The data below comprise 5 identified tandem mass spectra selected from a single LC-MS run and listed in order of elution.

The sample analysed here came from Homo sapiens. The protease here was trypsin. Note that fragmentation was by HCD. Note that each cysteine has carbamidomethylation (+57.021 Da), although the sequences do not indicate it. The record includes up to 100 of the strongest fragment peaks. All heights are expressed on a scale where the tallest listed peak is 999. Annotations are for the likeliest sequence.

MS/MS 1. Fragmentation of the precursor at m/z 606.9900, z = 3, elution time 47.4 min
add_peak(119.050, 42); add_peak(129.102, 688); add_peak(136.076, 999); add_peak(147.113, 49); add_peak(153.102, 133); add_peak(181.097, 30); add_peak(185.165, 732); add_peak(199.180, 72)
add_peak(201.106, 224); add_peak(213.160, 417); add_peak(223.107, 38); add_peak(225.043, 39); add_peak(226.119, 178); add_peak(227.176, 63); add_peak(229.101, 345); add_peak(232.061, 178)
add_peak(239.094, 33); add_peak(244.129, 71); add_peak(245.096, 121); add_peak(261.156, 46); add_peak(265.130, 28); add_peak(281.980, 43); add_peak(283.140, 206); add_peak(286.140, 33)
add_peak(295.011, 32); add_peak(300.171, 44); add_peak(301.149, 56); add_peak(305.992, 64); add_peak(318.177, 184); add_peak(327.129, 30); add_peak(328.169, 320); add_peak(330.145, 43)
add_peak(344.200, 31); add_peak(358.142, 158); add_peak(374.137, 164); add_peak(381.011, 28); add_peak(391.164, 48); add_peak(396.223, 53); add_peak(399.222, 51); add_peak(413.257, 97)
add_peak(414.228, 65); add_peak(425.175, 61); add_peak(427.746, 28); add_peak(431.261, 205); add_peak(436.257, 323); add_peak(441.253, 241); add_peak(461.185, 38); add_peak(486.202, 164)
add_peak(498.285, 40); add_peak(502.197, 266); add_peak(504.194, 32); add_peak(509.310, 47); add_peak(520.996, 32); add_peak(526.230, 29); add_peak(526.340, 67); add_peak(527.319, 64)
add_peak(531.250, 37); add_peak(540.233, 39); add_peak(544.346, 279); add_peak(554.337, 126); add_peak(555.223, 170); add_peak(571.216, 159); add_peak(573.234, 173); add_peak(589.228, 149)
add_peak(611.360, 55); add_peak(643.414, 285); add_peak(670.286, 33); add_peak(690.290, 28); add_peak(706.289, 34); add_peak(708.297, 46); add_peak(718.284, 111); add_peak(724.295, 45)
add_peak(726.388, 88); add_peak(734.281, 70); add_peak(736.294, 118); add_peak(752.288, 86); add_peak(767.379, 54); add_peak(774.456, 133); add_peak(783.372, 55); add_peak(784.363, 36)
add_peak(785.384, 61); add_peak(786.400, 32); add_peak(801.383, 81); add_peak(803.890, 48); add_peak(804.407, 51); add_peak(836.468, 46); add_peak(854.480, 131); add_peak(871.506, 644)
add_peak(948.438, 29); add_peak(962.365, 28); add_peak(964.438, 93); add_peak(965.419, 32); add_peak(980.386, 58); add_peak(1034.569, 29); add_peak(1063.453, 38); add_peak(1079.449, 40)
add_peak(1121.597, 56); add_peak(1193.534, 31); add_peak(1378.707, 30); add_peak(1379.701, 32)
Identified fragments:
m/z 147.113: y1 +K
m/z 261.156: y2 +N
m/z 318.177: y3 +G
m/z 431.261: y4 +L
m/z 544.346: y5 +L
m/z 643.414: y6 +V
m/z 774.456: y7 +M
m/z 871.506: y8 +P
m/z 436.257: y8^2+
m/z 1034.569: y9 +Y
m/z 1121.597: y10 +S
m/z 1378.707: y12 +EQ
m/z 213.160: b2 +IV
m/z 441.253: b4 +PM
m/z 785.384: b7 +EQS
m/z 129.102: y1-H2O
m/z 244.129: y2-NH3
m/z 301.149: y3-NH3
m/z 527.319: y5-NH3
m/z 854.480: y8-NH3
m/z 427.746: y8-NH3^2+
m/z 767.379: b7-H2O
m/z 185.165: a2
m/z 413.257: a4
m/z 199.180: int. LL-CO
m/z 201.106: int. PM-CO
m/z 227.176: int. LL
m/z 229.101: int. PM
m/z 328.169: int. VPM
m/z 344.200: int. MVL
m/z 358.142: int. PME
m/z 486.202: int. PMEQ
m/z 554.337: int. PMVLL
m/z 573.234: int. PMEQS
m/z 611.360: int. PMVLLG
m/z 736.294: int. PMEQSY
m/z 136.076: imm(Y)
m/z 1379.701: y12 13C
Peptide call: IVPMEQSYPMVLLGNK
Confidence: 0.99
Source protein: Ras-related protein Rab-7b (RAB7B, Q96AH8) | Residues: 110-125 | Organism: Homo sapiens | Measured neutral mass: 1817.948 Da | Order not shown by the fragments: I1-V2, P3-M4, E5-Q6

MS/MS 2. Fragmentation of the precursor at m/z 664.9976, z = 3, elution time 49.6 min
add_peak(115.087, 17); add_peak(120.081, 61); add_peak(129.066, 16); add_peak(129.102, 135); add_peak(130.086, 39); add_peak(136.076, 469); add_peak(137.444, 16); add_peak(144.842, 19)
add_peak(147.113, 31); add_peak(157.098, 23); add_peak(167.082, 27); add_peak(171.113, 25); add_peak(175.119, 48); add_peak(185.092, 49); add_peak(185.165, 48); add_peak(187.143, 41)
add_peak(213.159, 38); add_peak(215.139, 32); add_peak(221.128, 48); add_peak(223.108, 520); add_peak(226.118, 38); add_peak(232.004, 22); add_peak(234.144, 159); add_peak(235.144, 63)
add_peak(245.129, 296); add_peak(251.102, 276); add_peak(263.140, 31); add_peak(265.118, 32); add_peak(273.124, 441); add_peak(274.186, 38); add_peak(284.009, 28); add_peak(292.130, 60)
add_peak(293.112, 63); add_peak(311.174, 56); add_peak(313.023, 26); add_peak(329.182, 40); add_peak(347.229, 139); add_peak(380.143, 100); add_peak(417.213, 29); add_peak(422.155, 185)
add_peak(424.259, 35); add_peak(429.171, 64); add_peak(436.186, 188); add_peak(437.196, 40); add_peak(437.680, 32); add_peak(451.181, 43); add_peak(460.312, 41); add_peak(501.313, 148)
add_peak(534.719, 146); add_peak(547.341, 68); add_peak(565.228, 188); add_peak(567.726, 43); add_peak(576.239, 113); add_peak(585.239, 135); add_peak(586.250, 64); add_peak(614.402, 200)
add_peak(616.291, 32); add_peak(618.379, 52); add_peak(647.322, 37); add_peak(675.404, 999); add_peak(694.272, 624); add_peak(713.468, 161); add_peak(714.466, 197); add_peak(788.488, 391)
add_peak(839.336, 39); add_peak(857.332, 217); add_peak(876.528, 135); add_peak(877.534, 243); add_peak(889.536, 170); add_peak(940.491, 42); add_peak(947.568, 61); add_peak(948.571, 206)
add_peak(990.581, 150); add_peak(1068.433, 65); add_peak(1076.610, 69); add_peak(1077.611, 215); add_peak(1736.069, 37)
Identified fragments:
m/z 147.113: y1 +K
m/z 234.144: y2 +S
m/z 347.229: y3 +L
m/z 460.312: y4 +I
m/z 547.341: y5 +S
m/z 618.379: y6 +A
m/z 675.404: y7 +G
m/z 788.488: y8 +L
m/z 889.536: y9 +T
m/z 990.581: y10 +T
m/z 129.102: y1-H2O
m/z 130.086: y1-NH3
m/z 273.124: b2-H2O
m/z 436.186: b3-H2O
m/z 565.228: b4-H2O
m/z 694.272: b5-H2O
m/z 857.332: b6-H2O
m/z 263.140: a2
m/z 129.066: int. GA
m/z 171.113: int. LG
m/z 187.143: int. TL-CO
m/z 215.139: int. TL
m/z 265.118: int. YE-CO
m/z 292.130: int. YQ
m/z 293.112: int. YE
m/z 329.182: int. LGAS
m/z 422.155: int. YEE
m/z 120.081: imm(F)
m/z 136.076: imm(Y)
Peptide call: [Acetyl]-TFYEEYQTTLGASILSK
Confidence: 0.99
Source protein: Ras-related protein Rab-7b (RAB7B, Q96AH8) | Residues: 32-48 | Organism: Homo sapiens | Measured neutral mass: 1991.971 Da | Order not shown by the fragments: T1-Q7

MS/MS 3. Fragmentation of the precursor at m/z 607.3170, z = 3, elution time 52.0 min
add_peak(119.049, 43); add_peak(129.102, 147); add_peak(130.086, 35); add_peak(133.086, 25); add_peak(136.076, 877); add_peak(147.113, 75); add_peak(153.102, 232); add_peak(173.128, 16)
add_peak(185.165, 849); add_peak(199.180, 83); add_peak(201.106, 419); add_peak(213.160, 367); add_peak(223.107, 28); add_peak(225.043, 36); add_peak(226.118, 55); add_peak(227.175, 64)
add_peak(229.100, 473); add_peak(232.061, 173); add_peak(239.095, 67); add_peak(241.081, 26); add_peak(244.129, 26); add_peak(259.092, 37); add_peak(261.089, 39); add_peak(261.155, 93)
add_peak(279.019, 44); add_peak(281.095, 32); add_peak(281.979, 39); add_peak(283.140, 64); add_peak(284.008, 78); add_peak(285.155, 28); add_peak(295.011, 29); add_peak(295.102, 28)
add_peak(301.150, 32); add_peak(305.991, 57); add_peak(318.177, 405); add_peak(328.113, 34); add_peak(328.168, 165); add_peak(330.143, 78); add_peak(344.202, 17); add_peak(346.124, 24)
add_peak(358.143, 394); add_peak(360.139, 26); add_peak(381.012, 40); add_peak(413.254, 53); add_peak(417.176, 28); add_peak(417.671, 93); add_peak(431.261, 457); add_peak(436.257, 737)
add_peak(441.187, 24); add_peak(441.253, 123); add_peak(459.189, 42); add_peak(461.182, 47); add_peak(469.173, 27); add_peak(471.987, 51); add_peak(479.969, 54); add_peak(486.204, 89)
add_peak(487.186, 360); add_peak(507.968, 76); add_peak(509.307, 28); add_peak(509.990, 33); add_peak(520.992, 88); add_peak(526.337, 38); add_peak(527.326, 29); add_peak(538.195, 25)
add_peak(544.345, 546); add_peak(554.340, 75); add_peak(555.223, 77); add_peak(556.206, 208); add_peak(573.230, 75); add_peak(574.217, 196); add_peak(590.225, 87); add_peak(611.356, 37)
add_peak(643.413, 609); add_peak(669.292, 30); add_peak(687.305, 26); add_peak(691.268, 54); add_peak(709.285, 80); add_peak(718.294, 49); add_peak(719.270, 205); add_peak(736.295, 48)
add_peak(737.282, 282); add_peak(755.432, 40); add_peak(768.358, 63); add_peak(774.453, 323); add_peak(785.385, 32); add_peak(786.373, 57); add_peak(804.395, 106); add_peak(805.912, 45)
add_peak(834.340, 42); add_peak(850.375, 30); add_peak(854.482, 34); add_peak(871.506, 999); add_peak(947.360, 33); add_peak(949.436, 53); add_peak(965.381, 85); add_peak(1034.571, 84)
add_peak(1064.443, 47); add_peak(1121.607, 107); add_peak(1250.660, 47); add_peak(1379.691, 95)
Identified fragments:
m/z 147.113: y1 +K
m/z 261.155: y2 +N
m/z 318.177: y3 +G
m/z 431.261: y4 +L
m/z 544.345: y5 +L
m/z 643.413: y6 +V
m/z 774.453: y7 +M
m/z 871.506: y8 +P
m/z 436.257: y8^2+
m/z 1034.571: y9 +Y
m/z 1121.607: y10 +S
m/z 1379.691: y12 +EQ[Deamidated]
m/z 804.395: y14^2+ +PM
m/z 213.160: b2 +IV
m/z 441.253: b4 +PM
m/z 786.373: b7 +EQ[Deamidated]S
m/z 949.436: b8 +Y
m/z 129.102: y1-H2O
m/z 130.086: y1-NH3
m/z 244.129: y2-NH3
m/z 301.150: y3-NH3
m/z 854.482: y8-NH3
m/z 768.358: b7-H2O
m/z 185.165: a2
m/z 199.180: int. LL-CO
m/z 201.106: int. PM-CO
m/z 227.175: int. LL
m/z 229.100: int. PM
m/z 241.081: int. EQ[Deamidated]-H2O
m/z 259.092: int. EQ[Deamidated]
m/z 261.089: int. ME
m/z 285.155: int. LGN
m/z 328.113: int. EQ[Deamidated]S-H2O
m/z 328.168: int. VPM
m/z 344.202: int. MVL
m/z 346.124: int. EQ[Deamidated]S
m/z 358.143: int. PME
m/z 487.186: int. PMEQ[Deamidated]
m/z 554.340: int. PMVLL
m/z 574.217: int. PMEQ[Deamidated]S
m/z 611.356: int. PMVLLG
m/z 737.282: int. PMEQ[Deamidated]SY
m/z 136.076: imm(Y)
Peptide call: IVPMEQ[Deamidated]SYPMVLLGNK
Confidence: 0.99
Source protein: Ras-related protein Rab-7b (RAB7B, Q96AH8) | Residues: 110-125 | Organism: Homo sapiens | Measured neutral mass: 1818.929 Da | Order not shown by the fragments: I1-V2, P3-M4, E5-Q6

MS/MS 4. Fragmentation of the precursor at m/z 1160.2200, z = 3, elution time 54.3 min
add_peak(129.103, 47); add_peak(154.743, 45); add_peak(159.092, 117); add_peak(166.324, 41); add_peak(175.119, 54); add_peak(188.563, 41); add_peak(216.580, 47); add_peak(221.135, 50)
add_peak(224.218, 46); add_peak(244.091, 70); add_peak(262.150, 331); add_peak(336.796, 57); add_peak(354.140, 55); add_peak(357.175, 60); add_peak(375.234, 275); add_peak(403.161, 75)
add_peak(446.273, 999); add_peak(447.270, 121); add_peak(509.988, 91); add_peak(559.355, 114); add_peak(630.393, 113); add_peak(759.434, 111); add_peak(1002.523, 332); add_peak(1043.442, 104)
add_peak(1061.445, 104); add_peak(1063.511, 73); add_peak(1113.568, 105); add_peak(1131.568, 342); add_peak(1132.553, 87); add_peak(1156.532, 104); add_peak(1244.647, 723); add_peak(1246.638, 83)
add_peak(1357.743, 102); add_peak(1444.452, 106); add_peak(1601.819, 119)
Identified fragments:
m/z 175.119: y1 +R
m/z 262.150: y2 +S
m/z 375.234: y3 +L
m/z 446.273: y4 +A
m/z 559.355: y5 +I
m/z 630.393: y6 +A
m/z 759.434: y7 +E
m/z 1002.523: y9 +NE
m/z 1131.568: y10 +E
m/z 1244.647: y11 +L
m/z 1357.743: y12 +I
m/z 403.161: b3-H2O
m/z 1061.445: b9-NH3
m/z 244.091: int. EN
m/z 357.175: int. DQI
m/z 159.092: imm(W)
Peptide call: EYQENSDIVSDSPVWQDQILENEEAIALSR selected as M+1
Confidence: 0.85
Source protein: Rab proteins geranylgeranyltransferase component A 1 (CHM, P24386) | Residues: 61-90 | Organism: Homo sapiens | Measured neutral mass: 3477.638 Da (M+1 peak) | Order not shown by the fragments: E1-Q18, N22-E23

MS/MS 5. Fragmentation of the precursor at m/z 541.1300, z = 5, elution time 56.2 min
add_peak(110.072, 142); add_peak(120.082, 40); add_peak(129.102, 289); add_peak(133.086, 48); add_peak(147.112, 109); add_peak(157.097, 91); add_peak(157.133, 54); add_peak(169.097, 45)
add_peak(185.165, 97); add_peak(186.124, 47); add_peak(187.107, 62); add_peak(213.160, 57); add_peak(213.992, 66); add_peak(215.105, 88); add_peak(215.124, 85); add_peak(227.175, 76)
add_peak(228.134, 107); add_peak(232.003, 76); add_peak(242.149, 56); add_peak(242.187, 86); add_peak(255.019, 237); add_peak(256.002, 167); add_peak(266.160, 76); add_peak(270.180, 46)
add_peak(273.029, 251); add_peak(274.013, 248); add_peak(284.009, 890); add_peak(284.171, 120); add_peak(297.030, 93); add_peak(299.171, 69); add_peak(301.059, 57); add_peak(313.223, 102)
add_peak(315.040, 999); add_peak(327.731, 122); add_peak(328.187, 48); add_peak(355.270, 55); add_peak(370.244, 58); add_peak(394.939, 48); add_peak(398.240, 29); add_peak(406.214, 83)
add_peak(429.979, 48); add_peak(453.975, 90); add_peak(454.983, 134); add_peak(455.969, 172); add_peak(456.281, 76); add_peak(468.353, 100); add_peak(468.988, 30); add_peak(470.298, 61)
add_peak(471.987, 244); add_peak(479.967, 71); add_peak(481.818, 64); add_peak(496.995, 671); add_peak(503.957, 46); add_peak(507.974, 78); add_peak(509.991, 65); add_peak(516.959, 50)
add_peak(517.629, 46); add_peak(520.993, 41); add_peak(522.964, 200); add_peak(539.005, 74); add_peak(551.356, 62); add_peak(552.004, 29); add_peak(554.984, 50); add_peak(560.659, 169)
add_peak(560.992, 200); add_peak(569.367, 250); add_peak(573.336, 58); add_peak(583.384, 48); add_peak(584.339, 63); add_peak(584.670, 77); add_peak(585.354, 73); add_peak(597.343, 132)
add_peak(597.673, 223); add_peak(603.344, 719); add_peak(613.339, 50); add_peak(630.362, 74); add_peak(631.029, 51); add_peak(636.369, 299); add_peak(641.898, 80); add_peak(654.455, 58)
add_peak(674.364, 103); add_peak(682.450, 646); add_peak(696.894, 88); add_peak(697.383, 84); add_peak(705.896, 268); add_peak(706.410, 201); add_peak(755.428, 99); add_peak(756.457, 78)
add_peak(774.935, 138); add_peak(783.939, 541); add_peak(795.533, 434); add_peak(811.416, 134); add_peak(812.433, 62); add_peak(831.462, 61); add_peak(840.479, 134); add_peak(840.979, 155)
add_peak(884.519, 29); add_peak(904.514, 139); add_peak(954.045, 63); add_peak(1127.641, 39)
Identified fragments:
m/z 147.112: y1 +K
m/z 284.171: y2 +H
m/z 674.364: y5 +QYV
m/z 811.416: y6 +H
m/z 406.214: y6^2+
m/z 613.339: y10^2+
m/z 705.896: y12^2+ +GK
m/z 755.428: y13^2+ +V
m/z 503.957: y13^3+
m/z 783.939: y14^2+ +G
m/z 522.964: y14^3+
m/z 840.479: y15^2+ +I
m/z 560.659: y15^3+
m/z 584.339: y16^3+ +A
m/z 904.514: y17^2+ +G
m/z 603.344: y17^3+
m/z 954.045: y18^2+ +V
m/z 636.369: y18^3+
m/z 215.105: b2 +VD
m/z 328.187: b3 +L
m/z 456.281: b4 +K
m/z 569.367: b5 +L
m/z 682.450: b6 +I
m/z 795.533: b7 +I
m/z 129.102: y1-H2O
m/z 266.160: y2-H2O
m/z 696.894: y12-H2O^2+
m/z 697.383: y12-NH3^2+
m/z 774.935: y14-H2O^2+
m/z 551.356: b5-H2O
m/z 187.107: a2
m/z 654.455: a6
m/z 228.134: int. VGA
m/z 242.149: int. GAI
m/z 270.180: int. IVG
m/z 299.171: int. GAIG
m/z 355.270: int. LKL
m/z 468.353: int. LKLI
m/z 470.298: int. DLKL
m/z 110.072: imm(H)
m/z 560.992: y15^3+ 13C
m/z 584.670: y16^3+ 13C
m/z 840.979: y15^2+ 13C
Peptide call: VDLKLIIVGAIGVGKTSLLHQYVHK
Confidence: 0.99
Source protein: Ras-related protein Rab-7b (RAB7B, Q96AH8) | Residues: 7-31 | Organism: Homo sapiens | Measured neutral mass: 2700.614 Da | Order not shown by the fragments: V1-D2, G14-K15, T16-L19, Q21-V23